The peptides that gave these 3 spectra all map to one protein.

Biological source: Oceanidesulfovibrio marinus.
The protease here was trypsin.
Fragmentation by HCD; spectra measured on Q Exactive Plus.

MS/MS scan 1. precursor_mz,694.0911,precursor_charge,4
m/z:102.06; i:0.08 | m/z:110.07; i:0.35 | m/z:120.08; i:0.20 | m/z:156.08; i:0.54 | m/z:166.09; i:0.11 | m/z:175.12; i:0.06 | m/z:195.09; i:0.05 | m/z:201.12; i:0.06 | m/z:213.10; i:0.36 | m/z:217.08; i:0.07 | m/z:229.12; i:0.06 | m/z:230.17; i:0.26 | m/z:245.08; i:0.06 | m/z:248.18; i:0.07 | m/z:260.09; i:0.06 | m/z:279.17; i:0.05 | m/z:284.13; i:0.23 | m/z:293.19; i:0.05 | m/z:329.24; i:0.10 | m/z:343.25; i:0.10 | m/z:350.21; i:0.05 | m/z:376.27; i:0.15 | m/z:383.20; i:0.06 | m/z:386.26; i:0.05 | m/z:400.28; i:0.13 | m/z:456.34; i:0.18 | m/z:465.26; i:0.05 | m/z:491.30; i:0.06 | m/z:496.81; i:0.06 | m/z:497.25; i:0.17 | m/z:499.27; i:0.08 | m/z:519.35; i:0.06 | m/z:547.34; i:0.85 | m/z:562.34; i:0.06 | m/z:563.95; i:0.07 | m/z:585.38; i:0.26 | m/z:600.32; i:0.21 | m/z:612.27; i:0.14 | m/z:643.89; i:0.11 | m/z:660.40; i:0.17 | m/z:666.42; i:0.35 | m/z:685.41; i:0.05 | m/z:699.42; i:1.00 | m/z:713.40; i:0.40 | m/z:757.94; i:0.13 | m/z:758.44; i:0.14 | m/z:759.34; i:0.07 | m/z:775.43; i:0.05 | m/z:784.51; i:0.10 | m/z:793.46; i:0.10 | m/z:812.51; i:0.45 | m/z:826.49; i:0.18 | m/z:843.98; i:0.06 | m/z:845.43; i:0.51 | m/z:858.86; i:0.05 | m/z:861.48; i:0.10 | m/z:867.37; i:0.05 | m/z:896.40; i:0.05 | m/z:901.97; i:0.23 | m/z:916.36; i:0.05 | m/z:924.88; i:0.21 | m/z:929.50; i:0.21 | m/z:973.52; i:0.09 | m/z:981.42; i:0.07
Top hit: [TMT6plex]-LLENIIDEEQEHANHFDNVAGH - 0.99
Ion assignments:
699.42	b_4
156.08	y_1
812.51	b_5
213.10	y_2
110.07	immonium H
230.17	intact tag
585.38	b_3
284.13	y_3
924.88	y_16++
120.08	immonium F
456.34	b_2
497.25	y_5
612.27	y_6
343.25	b_1
784.51	a_5
102.06	immonium E
759.34	y_7
981.42	y_17++
217.08	int DE-CO
229.12	int ID
383.20	y_4
245.08	int DE
201.12	int ID-CO
195.09	y_2-H2O
896.40	y_8
867.37	y_15++
858.86	y_15-NH3++

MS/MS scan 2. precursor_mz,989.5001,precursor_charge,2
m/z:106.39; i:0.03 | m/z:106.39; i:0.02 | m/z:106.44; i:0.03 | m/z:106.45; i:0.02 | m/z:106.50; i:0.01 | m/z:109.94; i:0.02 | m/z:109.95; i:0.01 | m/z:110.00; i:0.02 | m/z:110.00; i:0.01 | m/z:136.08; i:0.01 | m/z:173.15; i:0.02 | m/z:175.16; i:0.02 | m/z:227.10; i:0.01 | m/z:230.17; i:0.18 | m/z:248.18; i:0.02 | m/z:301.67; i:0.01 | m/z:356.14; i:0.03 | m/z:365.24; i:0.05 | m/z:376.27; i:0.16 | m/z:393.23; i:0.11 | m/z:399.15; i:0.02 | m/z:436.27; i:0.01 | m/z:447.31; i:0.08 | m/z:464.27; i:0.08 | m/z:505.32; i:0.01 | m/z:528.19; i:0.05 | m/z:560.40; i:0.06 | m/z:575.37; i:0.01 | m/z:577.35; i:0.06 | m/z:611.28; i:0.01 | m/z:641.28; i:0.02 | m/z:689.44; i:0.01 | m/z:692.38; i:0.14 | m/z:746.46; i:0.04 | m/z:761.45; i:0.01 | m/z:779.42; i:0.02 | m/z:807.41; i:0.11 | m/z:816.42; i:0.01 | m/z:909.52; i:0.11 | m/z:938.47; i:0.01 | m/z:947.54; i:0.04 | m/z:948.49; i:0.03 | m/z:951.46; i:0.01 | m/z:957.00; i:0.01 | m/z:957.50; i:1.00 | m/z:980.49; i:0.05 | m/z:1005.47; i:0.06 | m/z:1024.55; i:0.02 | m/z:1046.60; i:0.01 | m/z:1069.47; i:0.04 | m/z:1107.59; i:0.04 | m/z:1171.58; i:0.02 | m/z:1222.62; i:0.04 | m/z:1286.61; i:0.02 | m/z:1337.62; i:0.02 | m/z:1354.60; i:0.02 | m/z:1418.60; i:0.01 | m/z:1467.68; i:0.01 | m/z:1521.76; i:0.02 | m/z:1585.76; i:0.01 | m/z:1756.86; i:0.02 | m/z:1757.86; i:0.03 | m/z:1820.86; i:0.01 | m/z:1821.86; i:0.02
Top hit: [TMT6plex]-YALDDM[Oxidation]DYGELAK[TMT6plex] - 0.99
Ion assignments:
957.50	prec-CH4SO++
230.17	intact tag
376.27	y_1
692.38	b_4
807.41	b_5
393.23	b_1
909.52	y_6
464.27	b_2
447.31	y_2
560.40	y_3
577.35	b_3
1005.47	b_7-CH4SO
980.49	prec-H2O++
365.24	a_1
1222.62	y_9-CH4SO
746.46	y_5
1107.59	y_8-CH4SO
1069.47	b_7
1521.76	y_12-CH4SO
1171.58	y_8
1024.55	y_7
1286.61	y_9
779.42	a_5
1354.60	b_10-CH4SO
436.27	a_2
136.08	immonium Y
689.44	y_4
1467.68	b_11-CH4SO
1585.76	y_12
1418.60	b_10

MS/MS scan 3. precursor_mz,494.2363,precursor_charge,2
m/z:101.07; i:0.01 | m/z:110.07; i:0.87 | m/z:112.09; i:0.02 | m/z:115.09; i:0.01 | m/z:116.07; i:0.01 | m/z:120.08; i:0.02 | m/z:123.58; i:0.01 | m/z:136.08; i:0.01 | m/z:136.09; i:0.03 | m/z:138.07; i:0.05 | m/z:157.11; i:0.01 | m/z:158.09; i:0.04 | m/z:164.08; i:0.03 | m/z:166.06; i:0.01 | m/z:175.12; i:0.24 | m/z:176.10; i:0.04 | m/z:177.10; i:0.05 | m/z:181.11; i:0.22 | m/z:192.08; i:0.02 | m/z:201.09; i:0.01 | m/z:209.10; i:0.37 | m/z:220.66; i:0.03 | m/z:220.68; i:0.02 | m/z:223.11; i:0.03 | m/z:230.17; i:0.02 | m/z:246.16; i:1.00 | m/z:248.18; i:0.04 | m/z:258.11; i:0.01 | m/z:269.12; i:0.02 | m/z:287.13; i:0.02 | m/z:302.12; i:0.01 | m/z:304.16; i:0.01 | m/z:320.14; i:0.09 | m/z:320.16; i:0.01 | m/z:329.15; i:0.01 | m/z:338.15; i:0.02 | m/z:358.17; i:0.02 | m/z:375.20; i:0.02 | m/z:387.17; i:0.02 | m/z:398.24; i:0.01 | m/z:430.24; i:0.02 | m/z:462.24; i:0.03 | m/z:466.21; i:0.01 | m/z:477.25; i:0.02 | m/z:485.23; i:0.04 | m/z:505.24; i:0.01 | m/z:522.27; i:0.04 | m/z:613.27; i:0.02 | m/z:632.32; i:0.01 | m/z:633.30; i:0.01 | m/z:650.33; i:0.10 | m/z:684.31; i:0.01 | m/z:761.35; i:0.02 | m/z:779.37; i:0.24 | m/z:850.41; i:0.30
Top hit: HAEQFAER - 0.99
Ion assignments:
110.07	immonium H
209.10	b_2
850.41	y_7
175.12	y_1
779.37	y_6
181.11	a_2
650.33	y_5
320.14	b_3-H2O
522.27	y_4
485.23	prec-H2O++
158.09	y_1-NH3
120.08	immonium F
338.15	b_3
375.20	y_3
761.35	y_6-H2O
287.13	y_2-NH3
358.17	y_3-NH3
112.09	immonium R-NH3
613.27	b_5
304.16	y_2
329.15	int AEQ
633.30	y_5-NH3
466.21	b_4
258.11	int EQ
201.09	int AE
684.31	b_6
632.32	y_5-H2O
101.07	immonium Q
505.24	y_4-NH3
157.11	y_1-H2O

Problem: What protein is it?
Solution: Bacterioferritin (DQK91_16975, A0A6P1ZEG7).

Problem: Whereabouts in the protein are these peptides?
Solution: YALDDMDYGELAK (33-45), HAEQFAER (57-64), LLENIIDEEQEHANHFDNVAGH (122-143).

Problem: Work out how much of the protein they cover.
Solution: Together they cover 43 out of 176 residues (24%).